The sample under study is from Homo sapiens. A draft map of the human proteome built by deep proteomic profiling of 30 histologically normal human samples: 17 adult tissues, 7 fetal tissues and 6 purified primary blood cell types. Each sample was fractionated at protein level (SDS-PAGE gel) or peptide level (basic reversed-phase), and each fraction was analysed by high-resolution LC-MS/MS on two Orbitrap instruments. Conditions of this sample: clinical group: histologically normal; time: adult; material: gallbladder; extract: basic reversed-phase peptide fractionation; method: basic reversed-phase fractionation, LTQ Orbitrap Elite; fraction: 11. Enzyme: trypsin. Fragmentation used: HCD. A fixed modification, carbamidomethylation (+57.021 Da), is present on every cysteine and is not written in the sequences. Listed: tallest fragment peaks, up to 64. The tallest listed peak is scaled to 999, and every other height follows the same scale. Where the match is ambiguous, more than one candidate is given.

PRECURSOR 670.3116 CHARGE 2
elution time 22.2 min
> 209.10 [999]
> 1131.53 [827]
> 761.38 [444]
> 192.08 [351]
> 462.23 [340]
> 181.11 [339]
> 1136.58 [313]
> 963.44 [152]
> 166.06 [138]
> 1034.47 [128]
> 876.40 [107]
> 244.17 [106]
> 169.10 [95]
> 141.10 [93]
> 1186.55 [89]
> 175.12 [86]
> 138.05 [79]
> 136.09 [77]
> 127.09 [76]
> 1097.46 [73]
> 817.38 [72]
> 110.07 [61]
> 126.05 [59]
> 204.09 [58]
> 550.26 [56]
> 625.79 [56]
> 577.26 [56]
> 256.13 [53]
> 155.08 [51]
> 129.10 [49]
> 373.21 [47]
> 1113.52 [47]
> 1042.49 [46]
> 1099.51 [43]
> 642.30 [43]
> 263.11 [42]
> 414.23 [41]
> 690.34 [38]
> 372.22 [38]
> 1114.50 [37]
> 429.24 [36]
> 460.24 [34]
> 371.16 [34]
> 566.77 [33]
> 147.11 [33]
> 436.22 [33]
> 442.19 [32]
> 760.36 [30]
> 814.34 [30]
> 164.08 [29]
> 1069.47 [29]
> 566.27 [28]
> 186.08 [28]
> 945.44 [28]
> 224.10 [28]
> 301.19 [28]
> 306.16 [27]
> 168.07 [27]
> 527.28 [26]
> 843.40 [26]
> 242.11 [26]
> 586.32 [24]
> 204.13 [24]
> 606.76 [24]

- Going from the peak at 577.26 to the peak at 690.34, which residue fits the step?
  The gap is 113.08, which matches leucine or isoleucine (L/I), residue mass 113.08.

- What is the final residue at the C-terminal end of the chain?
  Arginine (R).

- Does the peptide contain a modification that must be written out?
  Yes. Modification(s): deamidation on N6.

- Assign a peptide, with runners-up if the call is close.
  1. AHPASN[+0.9840]AIDGTER (0.90)

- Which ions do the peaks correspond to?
  b2+	209.10
y11+	1131.53
y7+	761.38
y4+	462.23
a2+	181.11
y9+	963.44
y10+	1034.47
y8+	876.40
internal-PA	169.10
internal-PA-CO	141.10
y1+	175.12
immonium H	110.07
y12-H2O++	625.79
y5+	577.26
internal-PAS	256.13
y11-H2O+	1113.52
y6+	690.34
y11-NH3+	1114.50
internal-PASN[+0.9840]	371.16
y11++ M+1	566.77
internal-PASN[+0.9840]A	442.19
y11++	566.27
b3+	306.16

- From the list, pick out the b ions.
  b2 and b3.

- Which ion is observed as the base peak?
  The identity of the m/z 209.10 peak is b2+: the first 2 residues (AH), charge 1+.

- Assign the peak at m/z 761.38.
  Identity of m/z 761.38: y7+ - the last 7 residues (AIDGTER), charge 1+.